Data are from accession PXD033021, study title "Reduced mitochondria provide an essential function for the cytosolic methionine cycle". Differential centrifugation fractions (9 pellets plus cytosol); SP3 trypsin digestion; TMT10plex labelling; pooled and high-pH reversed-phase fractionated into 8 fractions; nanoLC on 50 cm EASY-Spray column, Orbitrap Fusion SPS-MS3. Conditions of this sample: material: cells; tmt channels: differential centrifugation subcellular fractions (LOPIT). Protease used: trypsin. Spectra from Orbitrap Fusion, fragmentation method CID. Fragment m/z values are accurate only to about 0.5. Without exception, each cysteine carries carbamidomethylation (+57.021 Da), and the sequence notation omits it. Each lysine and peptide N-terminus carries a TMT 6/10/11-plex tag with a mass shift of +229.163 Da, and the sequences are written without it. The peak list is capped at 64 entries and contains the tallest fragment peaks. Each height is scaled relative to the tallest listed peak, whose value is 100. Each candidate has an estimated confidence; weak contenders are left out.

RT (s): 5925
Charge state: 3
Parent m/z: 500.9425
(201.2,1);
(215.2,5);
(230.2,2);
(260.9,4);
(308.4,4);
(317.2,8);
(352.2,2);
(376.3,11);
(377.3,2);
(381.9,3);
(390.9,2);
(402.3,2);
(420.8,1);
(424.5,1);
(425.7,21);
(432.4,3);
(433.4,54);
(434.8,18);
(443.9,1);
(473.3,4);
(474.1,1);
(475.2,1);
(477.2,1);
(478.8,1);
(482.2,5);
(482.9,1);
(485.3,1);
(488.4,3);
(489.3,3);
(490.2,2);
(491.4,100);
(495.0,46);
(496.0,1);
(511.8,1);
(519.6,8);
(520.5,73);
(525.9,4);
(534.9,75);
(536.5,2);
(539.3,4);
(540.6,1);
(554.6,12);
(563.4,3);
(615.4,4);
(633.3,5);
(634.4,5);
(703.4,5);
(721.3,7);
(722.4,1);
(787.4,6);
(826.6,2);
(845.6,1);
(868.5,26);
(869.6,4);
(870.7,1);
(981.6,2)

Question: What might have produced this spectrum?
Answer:
1. ESGMSFLSGK (confidence 99%)

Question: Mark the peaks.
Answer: 376.3 (y1), 433.4 (y2), 520.5 (y3), 260.9 (y3^2), 317.2 (y4^2), 634.4 (b4), 721.3 (b5), 868.5 (b6), 981.6 (b7), 491.4 (b7^2), 534.9 (b8^2), 381.9 (y5-H2O^2), 703.4 (b5-H2O), 525.9 (b8-H2O^2), 554.6 (b9-H2O^2), 434.8 (b6^2 or y6^2), 495.0 (precursor-H2O^3), 377.3 (y1 isotope), 722.4 (b5 isotope), 869.6 (b6 isotope)

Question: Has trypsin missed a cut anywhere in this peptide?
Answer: None present.

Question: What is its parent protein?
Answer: Cathepsin D (PAPYR_3404, A0ABQ8US88), residues 1452 to 1461.

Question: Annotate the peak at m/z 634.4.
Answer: The ion observed at m/z 634.4 is b4. It represents the first 4 residues (ESGM), charge 1+.